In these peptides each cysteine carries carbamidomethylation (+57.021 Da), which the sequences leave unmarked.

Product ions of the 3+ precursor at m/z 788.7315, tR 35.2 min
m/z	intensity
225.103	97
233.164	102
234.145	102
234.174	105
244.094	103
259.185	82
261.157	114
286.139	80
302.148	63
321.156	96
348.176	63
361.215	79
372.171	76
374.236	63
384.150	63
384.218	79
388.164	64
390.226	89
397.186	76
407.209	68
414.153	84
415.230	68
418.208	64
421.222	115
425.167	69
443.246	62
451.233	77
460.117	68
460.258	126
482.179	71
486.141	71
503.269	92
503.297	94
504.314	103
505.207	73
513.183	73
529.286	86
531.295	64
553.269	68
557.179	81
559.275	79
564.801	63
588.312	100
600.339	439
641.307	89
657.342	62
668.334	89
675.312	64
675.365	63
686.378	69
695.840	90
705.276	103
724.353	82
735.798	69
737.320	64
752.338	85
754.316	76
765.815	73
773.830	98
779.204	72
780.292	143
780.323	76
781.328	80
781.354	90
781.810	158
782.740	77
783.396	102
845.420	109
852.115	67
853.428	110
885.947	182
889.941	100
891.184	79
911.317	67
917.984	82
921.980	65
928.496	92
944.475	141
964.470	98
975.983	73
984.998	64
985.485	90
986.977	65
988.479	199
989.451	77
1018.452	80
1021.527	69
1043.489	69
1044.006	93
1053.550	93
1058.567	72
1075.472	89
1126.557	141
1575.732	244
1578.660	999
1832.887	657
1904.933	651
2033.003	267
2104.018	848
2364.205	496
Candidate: LFAGAAGSLETAM[Oxidation]AEAEKPEGAVK
Confidence in the match: 99%
Modified residues: oxidation on M13
Formula: C102H166N26O36S
Calculated monoisotopic mass: 2363.1679 Da
Precursor error: +2.0 ppm
Cleavages seen: 13 of 23
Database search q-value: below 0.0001
Order not fixed by the main ion series: L1-F2, L9-E10, T11-M13, A16-K18, P19-E20, G21-K24
Peak annotations: a2 (233.164), b2 (261.157), y4 (374.236), b5 (460.258), a6 (503.297), y10^2 (529.286), b6 (531.295), y11^2 (564.801), b7 (588.312), y6 (600.339), b8-H2O (657.342), y14^2 (724.353), prec-H2O^3 (782.740), y16^2 (845.420), y9 (928.496), b20-H2O^2 (986.977), y20^2 (988.479), y22-H2O^2 (1043.489), y22-NH3^2 (1044.006), y19 (1904.933), y21 (2033.003), y22 (2104.018)

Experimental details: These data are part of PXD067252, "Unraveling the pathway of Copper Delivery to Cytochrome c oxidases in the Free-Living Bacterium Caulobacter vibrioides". The biological source of the sample is Caulobacter vibrioides NA1000. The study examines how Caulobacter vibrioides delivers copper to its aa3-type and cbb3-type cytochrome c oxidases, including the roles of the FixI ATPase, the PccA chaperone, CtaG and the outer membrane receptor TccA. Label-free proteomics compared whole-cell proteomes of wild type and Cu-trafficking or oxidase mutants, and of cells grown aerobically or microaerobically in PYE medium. Experimental condition: strain: NA1000; material: whole cells. Proteins were subjected to digestion with trypsin. What were the spectra measured on? timsTOF Pro.